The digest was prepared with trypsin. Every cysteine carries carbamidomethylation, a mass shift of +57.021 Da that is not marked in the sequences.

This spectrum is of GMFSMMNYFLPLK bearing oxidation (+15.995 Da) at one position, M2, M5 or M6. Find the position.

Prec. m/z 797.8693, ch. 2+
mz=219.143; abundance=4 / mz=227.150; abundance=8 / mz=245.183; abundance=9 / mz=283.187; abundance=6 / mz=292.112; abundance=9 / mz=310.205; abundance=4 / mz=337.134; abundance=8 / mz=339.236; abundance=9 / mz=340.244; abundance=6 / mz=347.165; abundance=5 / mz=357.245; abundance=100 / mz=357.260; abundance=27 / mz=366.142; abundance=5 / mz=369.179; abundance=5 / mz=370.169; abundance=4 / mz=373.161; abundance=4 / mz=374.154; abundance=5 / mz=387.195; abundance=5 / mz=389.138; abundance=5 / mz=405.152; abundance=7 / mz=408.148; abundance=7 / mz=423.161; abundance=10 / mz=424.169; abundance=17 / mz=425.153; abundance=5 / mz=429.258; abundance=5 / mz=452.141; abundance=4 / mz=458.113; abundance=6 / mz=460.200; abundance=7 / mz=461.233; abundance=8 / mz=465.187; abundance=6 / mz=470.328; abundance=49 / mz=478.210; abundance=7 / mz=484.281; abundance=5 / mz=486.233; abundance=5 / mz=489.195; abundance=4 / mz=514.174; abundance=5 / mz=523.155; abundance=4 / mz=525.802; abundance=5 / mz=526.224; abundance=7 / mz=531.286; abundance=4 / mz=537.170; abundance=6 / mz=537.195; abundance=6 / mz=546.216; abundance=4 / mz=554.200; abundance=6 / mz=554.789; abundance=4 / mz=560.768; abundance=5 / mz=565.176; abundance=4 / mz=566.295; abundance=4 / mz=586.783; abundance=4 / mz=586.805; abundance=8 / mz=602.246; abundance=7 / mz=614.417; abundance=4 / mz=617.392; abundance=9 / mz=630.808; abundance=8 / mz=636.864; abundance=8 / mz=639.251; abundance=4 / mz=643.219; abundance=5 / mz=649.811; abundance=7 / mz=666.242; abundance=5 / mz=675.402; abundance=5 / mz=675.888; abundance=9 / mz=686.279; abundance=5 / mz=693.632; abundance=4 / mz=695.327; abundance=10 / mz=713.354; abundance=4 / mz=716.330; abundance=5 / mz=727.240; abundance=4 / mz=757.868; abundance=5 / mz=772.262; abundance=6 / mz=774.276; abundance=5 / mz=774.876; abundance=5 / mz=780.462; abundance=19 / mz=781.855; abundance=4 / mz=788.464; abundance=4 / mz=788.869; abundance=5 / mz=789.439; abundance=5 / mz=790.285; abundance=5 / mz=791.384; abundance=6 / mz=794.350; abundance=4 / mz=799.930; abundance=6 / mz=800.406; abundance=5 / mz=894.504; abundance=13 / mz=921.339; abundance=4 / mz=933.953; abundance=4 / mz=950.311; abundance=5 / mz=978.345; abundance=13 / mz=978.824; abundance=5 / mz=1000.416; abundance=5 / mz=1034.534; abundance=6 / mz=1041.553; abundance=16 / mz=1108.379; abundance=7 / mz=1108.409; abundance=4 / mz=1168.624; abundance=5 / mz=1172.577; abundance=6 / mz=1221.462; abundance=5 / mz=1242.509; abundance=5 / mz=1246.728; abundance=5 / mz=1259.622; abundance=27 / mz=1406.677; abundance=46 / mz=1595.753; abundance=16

The modification is on M6: GMFSMM[+15.9949]NYFLPLK. Ion(s) b5 at 554.200 and y8 at 1041.553: match for M6, no match for M5. Ion evidence (y8 at 1041.553, y10 at 1259.622 and y11 at 1406.677) fits M6, not M2.

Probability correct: 0.98
Annotated peaks:
ion	m/z
y3-H2O	339.24
y3	357.25
b4-H2O	405.15
b4	423.16
y4	470.33
b5	554.20
y9-CH4SO(2+)	554.79
y9(2+)	586.81
y5	617.39
y11-NH3(2+)	695.33
y6	780.46
parent-H2O(2+)	788.87
y7	894.50
b8	978.35
y8	1041.55
b9-NH3	1108.38
y9	1172.58
b10-NH3	1221.46
y10	1259.62
y11	1406.68